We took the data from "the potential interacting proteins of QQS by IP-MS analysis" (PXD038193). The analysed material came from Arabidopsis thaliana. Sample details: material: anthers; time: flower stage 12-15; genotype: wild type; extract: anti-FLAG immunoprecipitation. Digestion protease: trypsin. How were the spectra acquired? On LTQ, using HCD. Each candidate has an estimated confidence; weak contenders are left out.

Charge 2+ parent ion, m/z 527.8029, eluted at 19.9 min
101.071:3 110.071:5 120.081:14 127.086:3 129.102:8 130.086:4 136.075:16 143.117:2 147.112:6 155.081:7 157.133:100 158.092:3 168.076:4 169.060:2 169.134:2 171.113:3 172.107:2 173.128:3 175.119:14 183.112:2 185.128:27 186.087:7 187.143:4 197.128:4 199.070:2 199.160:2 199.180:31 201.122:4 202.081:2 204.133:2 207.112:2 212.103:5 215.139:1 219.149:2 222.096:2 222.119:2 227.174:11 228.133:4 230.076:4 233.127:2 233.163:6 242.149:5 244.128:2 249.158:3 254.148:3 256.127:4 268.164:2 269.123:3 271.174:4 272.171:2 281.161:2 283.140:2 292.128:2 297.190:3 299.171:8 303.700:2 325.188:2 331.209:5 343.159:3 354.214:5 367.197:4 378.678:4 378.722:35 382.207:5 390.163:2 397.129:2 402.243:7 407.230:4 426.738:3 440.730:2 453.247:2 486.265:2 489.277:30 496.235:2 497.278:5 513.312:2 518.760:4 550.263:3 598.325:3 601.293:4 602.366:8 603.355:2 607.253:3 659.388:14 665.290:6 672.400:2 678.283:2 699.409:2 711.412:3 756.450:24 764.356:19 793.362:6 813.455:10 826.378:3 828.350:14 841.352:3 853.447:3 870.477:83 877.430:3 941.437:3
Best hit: AIGGPGLSAGVR
Reliability: 99%
Chemical formula: C45H79N15O14
Precursor mass error: -1.7 ppm
Share of listed intensity explained: 56%
Cleavages seen: 9 of 11
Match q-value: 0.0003
Neutral mass: 1053.591 Da
Cleavage: one end was not made by the enzyme
Order not shown by the fragments: A1-I2, G10-V11
Assigned peaks: 127.086: GP-CO internal; 143.117: IG-CO internal; 155.081: GP internal; 157.133: a(2); 158.092: y(1)-NH3; 171.113: IG internal; 173.128: LS-CO internal; 175.119: y(1); 183.112: LS-H2O internal; 185.128: b(2); 201.122: LS internal; 212.103: GGP internal; 228.133: IGG internal; 242.149: b(3); 268.164: PGL internal; 269.123: GGPG internal; 271.174: a(4); 281.161: b(4)-H2O; 299.171: b(4); 325.188: IGGP internal; 331.209: y(3); 378.722: y(8)++; 402.243: y(4); 407.230: y(9)++; 426.738: y(10)-H2O++; 453.247: b(6); 489.277: y(5); 602.366: y(6); 659.388: y(7); 813.455: y(9); 853.447: y(10)-NH3; 870.477: y(10)